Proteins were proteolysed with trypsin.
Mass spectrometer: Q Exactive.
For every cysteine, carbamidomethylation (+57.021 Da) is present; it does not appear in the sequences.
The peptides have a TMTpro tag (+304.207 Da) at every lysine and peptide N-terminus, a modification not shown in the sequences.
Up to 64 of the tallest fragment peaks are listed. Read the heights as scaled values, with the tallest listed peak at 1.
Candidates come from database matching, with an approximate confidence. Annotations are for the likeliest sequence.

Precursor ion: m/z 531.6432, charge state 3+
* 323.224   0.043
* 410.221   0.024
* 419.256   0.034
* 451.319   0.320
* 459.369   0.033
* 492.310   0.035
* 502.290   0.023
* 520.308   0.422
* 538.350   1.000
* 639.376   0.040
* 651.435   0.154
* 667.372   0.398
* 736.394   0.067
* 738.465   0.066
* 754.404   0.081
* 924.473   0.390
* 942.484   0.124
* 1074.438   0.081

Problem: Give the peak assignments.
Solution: 451.319 y1 +K, 538.350 y2 +S, 651.435 y3 +I, 738.465 y4 +S, 520.308 b3 +GSA, 667.372 b4 +F, 754.404 b5 +S, 942.484 b7 +TS, 502.290 b3-H2O, 736.394 b5-H2O, 924.473 b7-H2O, 492.310 a3, 639.376 a4

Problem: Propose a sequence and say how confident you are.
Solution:
1. GSAFSTSISK, very high